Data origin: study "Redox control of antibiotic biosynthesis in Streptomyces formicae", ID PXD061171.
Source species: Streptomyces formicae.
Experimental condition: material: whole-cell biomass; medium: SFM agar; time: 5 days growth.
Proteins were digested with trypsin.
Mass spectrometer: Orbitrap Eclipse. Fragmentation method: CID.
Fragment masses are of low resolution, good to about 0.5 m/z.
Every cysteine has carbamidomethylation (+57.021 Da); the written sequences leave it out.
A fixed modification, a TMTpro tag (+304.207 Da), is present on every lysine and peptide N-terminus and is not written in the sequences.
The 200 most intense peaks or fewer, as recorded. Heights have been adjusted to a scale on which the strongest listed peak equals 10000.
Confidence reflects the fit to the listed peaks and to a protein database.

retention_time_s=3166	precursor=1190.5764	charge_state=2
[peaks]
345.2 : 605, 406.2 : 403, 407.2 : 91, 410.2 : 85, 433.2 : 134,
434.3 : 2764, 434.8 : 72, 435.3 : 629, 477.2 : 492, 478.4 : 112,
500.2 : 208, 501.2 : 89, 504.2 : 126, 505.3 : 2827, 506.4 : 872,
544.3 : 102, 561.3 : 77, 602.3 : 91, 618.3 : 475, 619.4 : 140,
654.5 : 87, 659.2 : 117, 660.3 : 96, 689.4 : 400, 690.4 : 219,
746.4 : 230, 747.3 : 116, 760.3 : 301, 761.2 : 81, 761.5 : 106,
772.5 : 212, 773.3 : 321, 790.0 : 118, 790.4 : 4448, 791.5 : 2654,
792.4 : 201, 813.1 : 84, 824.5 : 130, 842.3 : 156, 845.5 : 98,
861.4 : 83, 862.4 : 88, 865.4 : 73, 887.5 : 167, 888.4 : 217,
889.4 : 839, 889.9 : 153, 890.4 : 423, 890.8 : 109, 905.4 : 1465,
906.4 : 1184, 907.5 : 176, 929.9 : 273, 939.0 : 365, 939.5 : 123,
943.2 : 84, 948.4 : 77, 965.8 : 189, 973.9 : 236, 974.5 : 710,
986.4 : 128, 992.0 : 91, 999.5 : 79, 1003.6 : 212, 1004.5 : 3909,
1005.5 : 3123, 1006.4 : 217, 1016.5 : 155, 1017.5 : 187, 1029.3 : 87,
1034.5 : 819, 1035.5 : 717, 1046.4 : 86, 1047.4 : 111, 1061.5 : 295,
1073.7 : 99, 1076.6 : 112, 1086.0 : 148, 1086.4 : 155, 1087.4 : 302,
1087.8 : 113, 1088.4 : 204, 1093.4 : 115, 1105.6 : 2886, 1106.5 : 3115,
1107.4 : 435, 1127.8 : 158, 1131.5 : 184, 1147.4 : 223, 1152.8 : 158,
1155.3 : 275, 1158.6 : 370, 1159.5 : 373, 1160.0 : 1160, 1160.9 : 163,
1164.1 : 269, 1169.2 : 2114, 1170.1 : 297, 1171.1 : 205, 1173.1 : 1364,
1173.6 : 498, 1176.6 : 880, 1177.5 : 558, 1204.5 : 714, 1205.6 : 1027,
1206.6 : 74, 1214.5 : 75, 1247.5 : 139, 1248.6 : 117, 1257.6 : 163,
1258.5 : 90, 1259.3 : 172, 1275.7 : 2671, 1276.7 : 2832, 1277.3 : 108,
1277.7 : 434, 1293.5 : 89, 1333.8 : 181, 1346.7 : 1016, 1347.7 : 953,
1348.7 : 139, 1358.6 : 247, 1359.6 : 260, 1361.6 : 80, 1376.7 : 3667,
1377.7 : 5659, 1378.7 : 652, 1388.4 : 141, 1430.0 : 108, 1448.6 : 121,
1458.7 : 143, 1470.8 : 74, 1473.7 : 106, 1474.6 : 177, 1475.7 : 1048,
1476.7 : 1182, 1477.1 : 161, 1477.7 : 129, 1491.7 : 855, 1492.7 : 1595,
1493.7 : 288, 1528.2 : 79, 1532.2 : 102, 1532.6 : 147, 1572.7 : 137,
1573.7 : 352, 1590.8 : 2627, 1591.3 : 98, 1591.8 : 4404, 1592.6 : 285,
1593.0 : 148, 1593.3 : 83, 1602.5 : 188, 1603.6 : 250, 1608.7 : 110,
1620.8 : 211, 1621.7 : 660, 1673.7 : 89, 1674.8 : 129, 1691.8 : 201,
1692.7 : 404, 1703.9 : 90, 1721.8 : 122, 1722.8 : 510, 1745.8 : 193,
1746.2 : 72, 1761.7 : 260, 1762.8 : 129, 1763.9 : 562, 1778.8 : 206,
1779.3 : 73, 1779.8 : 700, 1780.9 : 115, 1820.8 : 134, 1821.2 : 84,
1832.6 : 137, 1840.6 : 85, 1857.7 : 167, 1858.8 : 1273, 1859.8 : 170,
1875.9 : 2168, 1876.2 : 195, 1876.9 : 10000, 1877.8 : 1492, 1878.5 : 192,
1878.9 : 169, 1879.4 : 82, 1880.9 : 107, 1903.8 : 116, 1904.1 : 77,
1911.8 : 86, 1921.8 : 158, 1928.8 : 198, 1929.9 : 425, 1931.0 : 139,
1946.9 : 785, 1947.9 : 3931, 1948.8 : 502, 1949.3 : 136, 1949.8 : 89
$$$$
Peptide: EAPGTEDTAVAEDTAGTDAVR
Estimated probability: 0.99
Alternatives: none found
Monoisotopic mass: 2379.1362 Da | Precursor mass error: +0.8 ppm | Matched intensity: 45% | Backbone bonds with an ion: 13 of 20 | Observed mass: 2379.138 Da
Assignments:
ion	m/z
y_3	345.2
a_1	406.2
b_1	434.3
a_2	477.2
b_2	505.3
b_2 iso1	506.4
y_6	618.3
y_6 iso1	619.4
y_7	689.4
y_7 iso1	690.4
y_15++	746.4
b_5	760.3
b_5 iso1	761.2
y_8-H2O	772.5
y_8-NH3	773.3
y_8	790.4
y_8 iso1	791.5
y_9-NH3	888.4
b_6	889.4
y_9	905.4
y_20++	973.9
b_7	1004.5
b_7 iso1	1005.5
y_10	1034.5
b_8 or y_11	1105.6
b_9-H2O	1158.6
b_9	1176.6
b_9 iso1	1177.5
y_12	1204.5
b_10 or y_13	1275.7
b_11	1346.7
b_11 iso1	1347.7
y_14-NH3	1359.6
y_14	1376.7
b_12	1475.7
b_12 iso1	1476.7
y_15	1491.7
b_13	1590.8
y_16	1620.8
b_14	1691.8
y_18-NH3	1761.7
y_18	1778.8
y_19-NH3	1858.8
y_19-NH3 iso1	1859.8
y_19	1875.9
y_20-NH3	1929.9
y_20-NH3 iso1	1931.0
y_20	1946.9